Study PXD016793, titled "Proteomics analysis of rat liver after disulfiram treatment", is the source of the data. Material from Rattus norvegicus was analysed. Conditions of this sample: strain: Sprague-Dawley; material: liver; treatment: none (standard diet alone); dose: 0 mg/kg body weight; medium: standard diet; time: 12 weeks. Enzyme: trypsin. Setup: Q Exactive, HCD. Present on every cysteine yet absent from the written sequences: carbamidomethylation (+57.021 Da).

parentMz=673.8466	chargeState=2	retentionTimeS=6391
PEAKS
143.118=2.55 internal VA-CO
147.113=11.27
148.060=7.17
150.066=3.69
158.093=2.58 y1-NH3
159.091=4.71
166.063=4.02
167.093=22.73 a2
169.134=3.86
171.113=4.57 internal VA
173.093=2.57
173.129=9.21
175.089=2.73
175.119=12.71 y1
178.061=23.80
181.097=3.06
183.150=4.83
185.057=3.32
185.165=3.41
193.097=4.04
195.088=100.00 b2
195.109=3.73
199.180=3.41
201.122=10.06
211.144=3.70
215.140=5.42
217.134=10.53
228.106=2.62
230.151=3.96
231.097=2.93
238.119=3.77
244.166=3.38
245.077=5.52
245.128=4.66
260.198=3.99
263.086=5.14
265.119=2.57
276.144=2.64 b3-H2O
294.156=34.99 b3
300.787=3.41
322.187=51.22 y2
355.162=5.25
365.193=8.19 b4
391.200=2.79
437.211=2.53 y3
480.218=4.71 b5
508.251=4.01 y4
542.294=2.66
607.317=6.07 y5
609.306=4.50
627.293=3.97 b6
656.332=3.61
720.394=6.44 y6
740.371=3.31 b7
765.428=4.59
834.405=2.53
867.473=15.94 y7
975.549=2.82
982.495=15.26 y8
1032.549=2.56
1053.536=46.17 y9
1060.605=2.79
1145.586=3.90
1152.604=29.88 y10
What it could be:
1. GHVADFLVADFR	99%
Chemical formula: C62H91N17O17
Monoisotopic mass: 1345.6779 Da
Precursor mass error: +0.6 ppm
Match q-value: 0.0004
Cleavage: one end was not made by the enzyme
Order not shown by the fragments: G1-H2